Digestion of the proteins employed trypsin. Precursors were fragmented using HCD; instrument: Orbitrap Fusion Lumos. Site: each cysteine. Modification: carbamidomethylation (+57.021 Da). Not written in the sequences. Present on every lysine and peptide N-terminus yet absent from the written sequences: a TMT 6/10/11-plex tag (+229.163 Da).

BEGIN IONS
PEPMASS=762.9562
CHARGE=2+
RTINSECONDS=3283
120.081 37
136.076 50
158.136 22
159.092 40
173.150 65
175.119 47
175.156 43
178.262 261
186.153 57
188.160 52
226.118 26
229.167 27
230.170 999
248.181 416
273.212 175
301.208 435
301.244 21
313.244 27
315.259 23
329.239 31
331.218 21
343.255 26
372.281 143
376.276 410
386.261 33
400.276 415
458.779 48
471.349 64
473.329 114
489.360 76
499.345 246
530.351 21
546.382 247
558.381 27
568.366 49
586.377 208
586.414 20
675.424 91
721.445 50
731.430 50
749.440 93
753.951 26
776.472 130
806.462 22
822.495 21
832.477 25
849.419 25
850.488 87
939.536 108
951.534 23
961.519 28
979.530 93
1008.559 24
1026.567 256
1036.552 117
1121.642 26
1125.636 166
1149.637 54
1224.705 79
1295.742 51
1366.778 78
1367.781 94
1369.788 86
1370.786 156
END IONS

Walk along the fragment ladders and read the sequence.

Precursor record: m/z 762.9562 | charge 2+ | neutral mass 1523.898 Da.

Take water plus a proton (19.018) as the start and read the y series from the C-terminus:
y1 376.276: +357.258 = K(+229.16)
y2 489.360: +113.084 = L/I
y3 546.382: +57.022 = G
y4 675.424: +129.042 = E
y5 776.472: +101.048 = T
y6 939.536: +163.064 = Y
y7 1026.567: +87.031 = S
y8 1125.636: +99.069 = V
y9 1224.705: +99.069 = V
From the final y ion to the whole peptide (MH+): 300.20 = A with the terminal +229.16

From a start of one proton (1.007), the b ions read from the N-terminal end:
b1 301.208: +300.201 = A with the terminal +229.16
b2 400.276: +99.068 = V
b3 499.345: +99.069 = V
b4 586.377: +87.032 = S
b5 749.440: +163.063 = Y
b6 850.488: +101.048 = T
b7 979.530: +129.042 = E
b8 1036.552: +57.022 = G
b9 1149.637: +113.085 = L/I
Delta mass, final b ion to full peptide (MH+ minus water): 357.26 = K(+229.16)

The match is AVVSYTEGLK (calculated mass 1523.896 Da). These steps cannot tell L from I.

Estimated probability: 0.99
Labelled peaks: 136.076 (imm. Y), 230.170 (tag ion), 273.212 (a1), 301.208 (b1), 372.281 (a2), 376.276 (y1), 400.276 (b2), 471.349 (a3), 489.360 (y2), 499.345 (b3), 546.382 (y3), 558.381 (a4), 568.366 (b4-H2O), 586.377 (b4), 675.424 (y4), 721.445 (a5), 731.430 (b5-H2O), 749.440 (b5), 753.951 (prec-H2O^2+), 776.472 (y5), 822.495 (a6), 832.477 (b6-H2O), 850.488 (b6), 939.536 (y6), 951.534 (a7), 961.519 (b7-H2O), 979.530 (b7), 1008.559 (y7-H2O), 1026.567 (y7), 1036.552 (b8), 1121.642 (a9), 1125.636 (y8), 1149.637 (b9), 1224.705 (y9)